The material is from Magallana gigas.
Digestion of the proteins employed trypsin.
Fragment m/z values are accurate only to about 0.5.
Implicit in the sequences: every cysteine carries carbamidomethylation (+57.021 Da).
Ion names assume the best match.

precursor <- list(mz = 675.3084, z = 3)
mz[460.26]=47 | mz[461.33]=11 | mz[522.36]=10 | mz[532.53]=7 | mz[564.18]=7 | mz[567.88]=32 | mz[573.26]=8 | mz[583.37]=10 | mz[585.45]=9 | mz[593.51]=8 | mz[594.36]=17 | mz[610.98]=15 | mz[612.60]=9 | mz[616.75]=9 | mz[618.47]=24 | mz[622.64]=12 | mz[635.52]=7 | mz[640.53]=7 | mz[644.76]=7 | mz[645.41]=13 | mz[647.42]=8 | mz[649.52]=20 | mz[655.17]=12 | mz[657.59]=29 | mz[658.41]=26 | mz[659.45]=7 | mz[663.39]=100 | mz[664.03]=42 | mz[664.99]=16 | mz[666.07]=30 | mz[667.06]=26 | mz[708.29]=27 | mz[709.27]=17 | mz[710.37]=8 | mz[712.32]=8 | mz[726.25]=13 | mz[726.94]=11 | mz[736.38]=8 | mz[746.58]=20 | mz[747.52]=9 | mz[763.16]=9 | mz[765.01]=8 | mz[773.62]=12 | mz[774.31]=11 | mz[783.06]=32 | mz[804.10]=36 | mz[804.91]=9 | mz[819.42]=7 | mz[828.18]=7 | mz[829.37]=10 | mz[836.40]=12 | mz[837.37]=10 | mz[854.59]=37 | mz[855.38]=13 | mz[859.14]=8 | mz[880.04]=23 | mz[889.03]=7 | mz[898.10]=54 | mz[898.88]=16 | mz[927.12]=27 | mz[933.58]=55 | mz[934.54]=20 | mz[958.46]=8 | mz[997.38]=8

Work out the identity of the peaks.
ion	m/z
y4+	460.26
y5+	573.26
y6+	736.38
y10++	583.37
y12++	746.58
y13++	804.10
y14++	854.59
y15++	898.10
y16++	933.58
b12++	644.76
b13++	726.25
b14++	783.06
y15-H2O++	889.03
y4+ 13C	461.33

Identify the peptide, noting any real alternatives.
{"ASASTDYYTRGDYIPGMR": "99%"}

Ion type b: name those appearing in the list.
b12, b13 and b14.

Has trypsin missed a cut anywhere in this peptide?
1: after R10.

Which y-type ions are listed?
y4, y5, y6, y10, y12, y13, y14, y15 and y16.